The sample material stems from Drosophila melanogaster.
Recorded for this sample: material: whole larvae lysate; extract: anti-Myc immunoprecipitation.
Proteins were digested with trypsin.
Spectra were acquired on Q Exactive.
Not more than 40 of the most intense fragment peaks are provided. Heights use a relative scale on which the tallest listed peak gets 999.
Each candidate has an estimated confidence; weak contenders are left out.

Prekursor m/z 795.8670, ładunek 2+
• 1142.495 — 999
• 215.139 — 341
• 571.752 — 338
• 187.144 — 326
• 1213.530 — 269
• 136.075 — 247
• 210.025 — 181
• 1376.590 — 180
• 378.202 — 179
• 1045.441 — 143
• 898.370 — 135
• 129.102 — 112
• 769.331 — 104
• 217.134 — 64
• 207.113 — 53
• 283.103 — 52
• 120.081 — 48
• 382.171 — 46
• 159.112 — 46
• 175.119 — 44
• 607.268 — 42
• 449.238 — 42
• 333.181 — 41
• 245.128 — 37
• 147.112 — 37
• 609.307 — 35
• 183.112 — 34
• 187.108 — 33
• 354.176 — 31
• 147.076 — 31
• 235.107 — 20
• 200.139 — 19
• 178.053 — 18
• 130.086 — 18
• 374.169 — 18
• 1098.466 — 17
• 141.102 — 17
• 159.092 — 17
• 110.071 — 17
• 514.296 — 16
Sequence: TLYAPFEC[Carbamidomethyl]TTTMR, 99%
PTMs: carbamidomethylation on C8
Calculated mass: 1589.7218 Da
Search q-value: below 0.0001
Measured neutral mass: 1589.719 Da
Fragment ions: 1142.495 (y9), 215.139 (b2), 571.752 (y9++), 187.144 (a2), 1213.530 (y10), 136.075 (Imm-Y), 1376.590 (y11), 378.202 (b3), 1045.441 (y8), 898.370 (y7), 769.331 (y6), 217.134 (int PF-CO), 207.113 (int YA-CO), 120.081 (Imm-F), 175.119 (y1), 607.268 (y10++), 449.238 (b4), 245.128 (int PF), 609.307 (y5), 235.107 (int YA), 374.169 (int PFE)